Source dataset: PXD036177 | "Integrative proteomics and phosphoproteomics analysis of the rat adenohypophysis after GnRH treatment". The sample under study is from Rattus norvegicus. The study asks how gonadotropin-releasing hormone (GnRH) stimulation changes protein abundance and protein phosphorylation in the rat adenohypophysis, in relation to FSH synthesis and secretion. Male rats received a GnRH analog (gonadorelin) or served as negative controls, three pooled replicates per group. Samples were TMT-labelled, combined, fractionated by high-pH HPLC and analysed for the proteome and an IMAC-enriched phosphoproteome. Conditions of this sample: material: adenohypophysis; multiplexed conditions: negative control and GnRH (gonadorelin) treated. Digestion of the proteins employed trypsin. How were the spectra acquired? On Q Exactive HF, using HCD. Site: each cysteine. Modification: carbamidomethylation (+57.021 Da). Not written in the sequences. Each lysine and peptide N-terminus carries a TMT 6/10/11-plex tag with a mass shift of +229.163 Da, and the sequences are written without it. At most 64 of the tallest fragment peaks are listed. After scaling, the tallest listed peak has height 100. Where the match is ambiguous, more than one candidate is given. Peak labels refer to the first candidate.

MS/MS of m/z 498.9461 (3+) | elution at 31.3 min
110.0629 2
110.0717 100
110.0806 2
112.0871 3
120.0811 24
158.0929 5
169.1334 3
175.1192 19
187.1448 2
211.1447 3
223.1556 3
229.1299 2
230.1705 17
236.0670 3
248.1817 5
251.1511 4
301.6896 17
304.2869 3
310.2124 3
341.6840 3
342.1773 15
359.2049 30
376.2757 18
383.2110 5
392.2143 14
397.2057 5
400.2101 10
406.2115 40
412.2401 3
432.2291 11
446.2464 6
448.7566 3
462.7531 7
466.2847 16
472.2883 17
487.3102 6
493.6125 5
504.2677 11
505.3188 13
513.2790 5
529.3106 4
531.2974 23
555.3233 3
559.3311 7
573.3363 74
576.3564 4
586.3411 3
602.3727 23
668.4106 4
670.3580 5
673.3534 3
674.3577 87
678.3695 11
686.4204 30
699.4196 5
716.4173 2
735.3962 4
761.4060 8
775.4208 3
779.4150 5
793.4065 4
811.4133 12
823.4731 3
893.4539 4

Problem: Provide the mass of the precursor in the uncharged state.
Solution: Evaluating 3 × (m/z − 1.00728) gives 1493.816 Da.

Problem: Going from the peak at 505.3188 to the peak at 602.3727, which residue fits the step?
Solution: The match is proline (P): gap 97.0539, residue mass 97.0528.

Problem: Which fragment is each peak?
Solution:
  376.2757 y1 +K
  505.3188 y2 +E
  602.3727 y3 +P
  301.6896 y3++
  716.4173 y4 +N
  432.2291 b2 +SD
  531.2974 b3 +V
  678.3695 b4 +F
  779.4150 b5 +T
  893.4539 b6 +N
  487.3102 y2-H2O
  761.4060 b5-H2O
  120.0811 immonium F
  230.1705 tag ion

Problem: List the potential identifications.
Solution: SDVFTNPEK
P(correct): 99%
Also possible: -
Likely co-fragmented peptide: ESIDHLTIPSR (3+), giving y1 175.1192, y3 359.2049, b2 446.2464, y4 472.2883, b3 559.3311, y5 573.3363, b4 674.3577, y6 686.4204, b5 811.4133